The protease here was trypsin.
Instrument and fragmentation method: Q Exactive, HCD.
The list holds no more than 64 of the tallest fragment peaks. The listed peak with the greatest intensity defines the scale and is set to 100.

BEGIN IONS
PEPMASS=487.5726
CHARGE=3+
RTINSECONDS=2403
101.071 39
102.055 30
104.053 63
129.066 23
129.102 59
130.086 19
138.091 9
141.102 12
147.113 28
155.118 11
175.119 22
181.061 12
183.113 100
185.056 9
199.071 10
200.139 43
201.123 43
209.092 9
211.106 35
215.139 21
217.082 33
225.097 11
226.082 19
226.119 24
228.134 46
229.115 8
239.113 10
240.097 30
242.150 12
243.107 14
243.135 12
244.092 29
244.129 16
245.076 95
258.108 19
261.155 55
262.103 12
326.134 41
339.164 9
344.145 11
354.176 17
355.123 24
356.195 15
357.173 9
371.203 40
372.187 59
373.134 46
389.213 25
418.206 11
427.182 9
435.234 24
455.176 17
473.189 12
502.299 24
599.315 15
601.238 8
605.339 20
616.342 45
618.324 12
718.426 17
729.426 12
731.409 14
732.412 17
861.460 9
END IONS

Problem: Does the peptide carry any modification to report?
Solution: Nope.

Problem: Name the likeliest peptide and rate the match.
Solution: EVDEQMLNIQNK, 0.99

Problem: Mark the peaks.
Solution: 147.113 y1+ | 261.155 y2+ | 389.213 y3+ | 502.299 y4+ | 616.342 y5+ | 729.426 y6+ | 229.115 b2+ | 344.145 b3+ | 473.189 b4+ | 601.238 b5+ | 129.102 y1-H2O+ | 130.086 y1-NH3+ | 244.129 y2-NH3+ | 371.203 y3-H2O+ | 372.187 y3-NH3+ | 243.135 y4-NH3++ | 599.315 y5-NH3+ | 211.106 b2-H2O+ | 326.134 b3-H2O+ | 455.176 b4-H2O+ | 102.055 a1+ | 201.123 a2+ | 355.123 internal-DEQ-H2O | 356.195 internal-NIQ | 373.134 internal-DEQ | 101.071 imm. Q | 104.053 imm. M

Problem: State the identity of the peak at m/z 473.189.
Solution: That peak, m/z 473.189, is b4+: the first 4 residues (EVDE), charge 1+.

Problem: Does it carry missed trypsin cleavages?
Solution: Missed cleavages: none.

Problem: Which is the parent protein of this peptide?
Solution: Tubulin beta-1 chain (betaTub56D, Q24560), residues 325 to 336 (shared; other genes: 2).

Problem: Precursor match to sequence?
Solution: Using the theoretical m/z of 487.5732, one obtains an error of -1.2 ppm.